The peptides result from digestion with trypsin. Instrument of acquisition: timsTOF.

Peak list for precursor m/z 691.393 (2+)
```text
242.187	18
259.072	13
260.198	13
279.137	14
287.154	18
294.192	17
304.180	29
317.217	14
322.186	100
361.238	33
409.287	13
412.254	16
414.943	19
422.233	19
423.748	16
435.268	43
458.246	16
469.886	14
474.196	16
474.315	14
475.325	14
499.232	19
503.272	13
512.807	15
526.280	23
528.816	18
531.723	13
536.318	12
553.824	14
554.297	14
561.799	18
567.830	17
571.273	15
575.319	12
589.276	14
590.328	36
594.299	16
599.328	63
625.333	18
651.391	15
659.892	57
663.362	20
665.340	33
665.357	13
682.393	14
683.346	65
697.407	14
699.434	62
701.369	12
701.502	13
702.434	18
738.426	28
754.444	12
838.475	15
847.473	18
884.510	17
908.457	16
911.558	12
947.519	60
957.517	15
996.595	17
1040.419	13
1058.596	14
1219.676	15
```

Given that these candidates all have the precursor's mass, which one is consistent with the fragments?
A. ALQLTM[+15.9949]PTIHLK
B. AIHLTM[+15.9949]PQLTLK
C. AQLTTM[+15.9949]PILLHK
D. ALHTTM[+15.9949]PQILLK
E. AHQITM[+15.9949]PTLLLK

B
b and y ion matches: 3 for A, 12 for B, 0 for C, 4 for D and 2 for E.

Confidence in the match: 0.99
Identified fragments: 322.186 b3 | 683.346 b6 | 599.328 y10^2 | 699.434 y6 | 947.519 y8 | 435.268 b4 | 590.328 y10-H2O^2 | 361.238 y3 | 665.340 b6-H2O | 304.180 b3-H2O | 499.232 int. HLTM[+15.9949] | 242.187 y2-H2O | 561.799 b10^2 | 996.595 y9-CH4SO | 294.192 a3 | 908.457 b8 | 423.748 y7^2 | 474.196 int. TM[+15.9949]PQ | 1058.596 b10-CH4SO | 682.393 parent-H2O^2 | 260.198 y2 | 536.318 b5